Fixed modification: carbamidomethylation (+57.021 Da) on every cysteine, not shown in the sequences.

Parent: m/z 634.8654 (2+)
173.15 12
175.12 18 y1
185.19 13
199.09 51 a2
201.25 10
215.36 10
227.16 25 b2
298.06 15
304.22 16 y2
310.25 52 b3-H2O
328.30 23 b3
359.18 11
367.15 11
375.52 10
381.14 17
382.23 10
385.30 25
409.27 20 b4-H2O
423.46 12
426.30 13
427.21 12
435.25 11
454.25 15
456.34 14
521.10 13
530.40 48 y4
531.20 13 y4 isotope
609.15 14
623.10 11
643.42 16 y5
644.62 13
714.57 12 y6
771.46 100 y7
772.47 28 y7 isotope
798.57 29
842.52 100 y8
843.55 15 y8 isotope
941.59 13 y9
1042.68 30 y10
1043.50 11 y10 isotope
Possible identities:
* ILTVAGALPEER - very high
Modified residues: none
Calculated monoisotopic mass: 1267.7136 Da
Explained intensity: 66%
Bond coverage: 9 of 11
Taxon: Methylorubrum extorquens
Order not fixed by the main ion series: P9-E10

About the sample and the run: The biological material was derived from Methylorubrum extorquens PA1. Conditions of this sample: strain: PA1; material: bacterial cells. Proteolysis was carried out with trypsin. Fragmentation was carried out by HCD, with Orbitrap Fusion as the instrument. Expect fragment mass errors of up to 0.5 m/z.